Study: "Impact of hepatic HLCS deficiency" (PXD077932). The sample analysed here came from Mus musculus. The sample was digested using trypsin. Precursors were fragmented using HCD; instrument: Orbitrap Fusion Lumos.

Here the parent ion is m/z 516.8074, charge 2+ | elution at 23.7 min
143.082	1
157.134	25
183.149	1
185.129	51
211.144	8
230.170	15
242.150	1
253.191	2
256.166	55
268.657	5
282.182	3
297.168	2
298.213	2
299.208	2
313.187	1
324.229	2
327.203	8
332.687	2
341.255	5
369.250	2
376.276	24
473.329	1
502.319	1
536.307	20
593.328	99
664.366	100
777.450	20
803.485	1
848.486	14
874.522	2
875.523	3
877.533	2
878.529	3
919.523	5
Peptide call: IAALAGC(cam)K(tmt) (prob. 0.99)
Modifications: carbamidomethylation on C7 and a TMT 6/10/11-plex tag on K8 | Molecular formula: C42[13C]4H82N11[15N]O12S | Mass error: +0.2 ppm | Backbone bonds with an ion: 7 of 7 | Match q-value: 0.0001 | Protein match: Liver carboxylesterase 1 (Ces1, Q8VCC2) | Protein positions: 267-274 | Organism: Mus musculus | Observed mass: 1031.600 Da | Residues the ladder does not order: none
Labelled peaks: 376.276 y1; 536.307 y2; 593.328 y3; 664.366 y4; 332.687 y4^2; 777.450 y5; 848.486 y6; 919.523 y7; 185.129 b2; 256.166 b3; 369.250 b4; 157.134 a2; 341.255 a4; 143.082 int AA; 242.150 int LAG; 313.187 int ALAG; 327.203 int AALA; 230.170 whole tag